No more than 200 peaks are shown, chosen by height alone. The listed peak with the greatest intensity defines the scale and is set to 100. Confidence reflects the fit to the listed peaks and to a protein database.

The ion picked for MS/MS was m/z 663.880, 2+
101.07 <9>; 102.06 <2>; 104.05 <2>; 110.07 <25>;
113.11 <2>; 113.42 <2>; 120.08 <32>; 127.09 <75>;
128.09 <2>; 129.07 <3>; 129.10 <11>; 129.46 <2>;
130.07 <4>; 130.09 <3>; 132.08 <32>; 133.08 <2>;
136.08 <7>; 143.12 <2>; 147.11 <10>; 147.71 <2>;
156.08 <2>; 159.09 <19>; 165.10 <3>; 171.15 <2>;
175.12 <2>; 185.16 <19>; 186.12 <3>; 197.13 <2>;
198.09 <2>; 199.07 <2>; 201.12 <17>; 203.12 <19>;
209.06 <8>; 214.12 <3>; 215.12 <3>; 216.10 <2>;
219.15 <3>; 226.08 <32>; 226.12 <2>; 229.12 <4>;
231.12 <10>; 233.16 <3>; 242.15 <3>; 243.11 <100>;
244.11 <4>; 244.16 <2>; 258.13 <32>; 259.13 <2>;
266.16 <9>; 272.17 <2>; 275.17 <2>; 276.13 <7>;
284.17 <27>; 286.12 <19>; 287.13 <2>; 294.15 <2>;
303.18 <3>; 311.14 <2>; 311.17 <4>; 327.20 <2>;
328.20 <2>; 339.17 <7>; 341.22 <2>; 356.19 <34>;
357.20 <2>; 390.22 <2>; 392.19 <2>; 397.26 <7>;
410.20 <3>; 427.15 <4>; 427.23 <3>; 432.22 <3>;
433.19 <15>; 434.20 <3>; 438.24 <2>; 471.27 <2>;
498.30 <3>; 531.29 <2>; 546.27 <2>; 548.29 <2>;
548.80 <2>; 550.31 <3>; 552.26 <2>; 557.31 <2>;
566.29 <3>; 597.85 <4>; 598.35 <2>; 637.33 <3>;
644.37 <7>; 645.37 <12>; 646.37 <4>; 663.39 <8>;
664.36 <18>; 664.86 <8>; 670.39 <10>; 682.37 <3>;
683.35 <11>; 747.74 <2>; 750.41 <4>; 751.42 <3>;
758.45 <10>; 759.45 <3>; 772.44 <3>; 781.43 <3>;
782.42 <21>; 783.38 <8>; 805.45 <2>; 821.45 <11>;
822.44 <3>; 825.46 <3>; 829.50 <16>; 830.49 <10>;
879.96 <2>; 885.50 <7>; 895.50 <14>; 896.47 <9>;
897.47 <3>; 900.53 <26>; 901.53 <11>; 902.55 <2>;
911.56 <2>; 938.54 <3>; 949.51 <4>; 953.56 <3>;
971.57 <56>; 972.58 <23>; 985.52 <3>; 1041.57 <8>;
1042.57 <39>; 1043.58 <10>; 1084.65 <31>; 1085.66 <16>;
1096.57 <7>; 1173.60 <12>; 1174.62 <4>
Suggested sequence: NQIAAALFTIHK
Estimated probability: 99%
Modified residues: none; Chemical formula: C61H99N17O16; Calculated monoisotopic mass: 1325.7456 Da; Intensity explained: 45%; Bond coverage: 10 of 11; Taxon: Homo sapiens; Neutral mass: 1325.745 Da
Ion assignments:
  243.11 b(2)
  971.57 y(9)
  356.19 b(3)
  120.08 imm(F)
  226.08 b(2)-NH3
  1084.65 y(10)
  284.17 y(2)
  900.53 y(8)
  110.07 imm(H)
  972.58 y(9) isotope
  829.50 y(7)
  1085.66 y(10) isotope
  645.37 y(5)
  129.10 y(1)-H2O
  901.53 y(8) isotope
  147.11 y(1)
  758.45 y(6)
  101.07 imm(Q)
  266.16 y(2)-H2O
  397.26 y(3)
  339.17 b(3)-NH3
  597.85 y(11)-H2O 2+
  244.11 b(2) isotope
  759.45 y(6) isotope
  410.20 b(4)-NH3
  215.12 a(2)
  427.23 b(4)
  242.15 internal-QI
  130.09 y(1)-NH3
  214.12 internal-AAA
  953.56 y(9)-H2O
  498.30 y(4)
  598.35 y(11)-H2O 2+ isotope
  328.20 a(3)
  357.20 b(3) isotope
  327.20 internal-IAAA

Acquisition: Species: Homo sapiens. Recorded for this sample: run type: fraction series; strain: Hep3B; material: cells; health: hepatocellular carcinoma; method: Q Exactive, data-dependent LC-MS/MS; fraction: fraction 18. Fragmentation by HCD.